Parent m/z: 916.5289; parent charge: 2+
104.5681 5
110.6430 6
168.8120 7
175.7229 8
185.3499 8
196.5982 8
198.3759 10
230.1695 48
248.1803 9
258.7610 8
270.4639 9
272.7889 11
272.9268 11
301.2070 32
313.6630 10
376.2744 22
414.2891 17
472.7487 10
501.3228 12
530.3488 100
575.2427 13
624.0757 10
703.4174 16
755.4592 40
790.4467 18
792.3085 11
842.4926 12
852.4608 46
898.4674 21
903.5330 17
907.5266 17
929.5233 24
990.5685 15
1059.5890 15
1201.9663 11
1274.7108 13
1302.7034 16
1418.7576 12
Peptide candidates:
1) (tmt)-ALSTTSISSPQPGK(tmt) - near certain
Modified residues: a TMT 6/10/11-plex tag on the N-terminus and a TMT 6/10/11-plex tag on K14
Elemental formula: C74[13C]8H140N18[15N]2O26
Mass error: -1.3 ppm
Intensity explained: 66%
Bond coverage: 10 of 13
Residues the ladder does not order: P10-Q11, P12-G13
Labelled peaks: 376.27 = y1+ +K(tmt), 530.35 = y3+ +PG, 755.46 = y5+ +PQ, 842.49 = y6+ +S, 929.52 = y7+ +S, 1418.76 = y12+, 301.21 = b1+ +(tmt)-A, 414.29 = b2+ +L, 501.32 = b3+ +S, 703.42 = b5+ +TT, 790.45 = b6+ +S, 903.53 = b7+ +I, 990.57 = b8+ +S, 1302.70 = b11+ +SPQ, 1059.59 = b9-H2O+, 1274.71 = a11+, 907.53 = precursor-H2O++, 230.17 = intact tag

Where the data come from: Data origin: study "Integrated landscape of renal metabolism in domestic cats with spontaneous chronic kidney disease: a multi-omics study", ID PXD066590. Organism of origin: Felis catus. The sample: material: kidney cortex. Protease used: trypsin. The spectra were recorded on Orbitrap Fusion Lumos.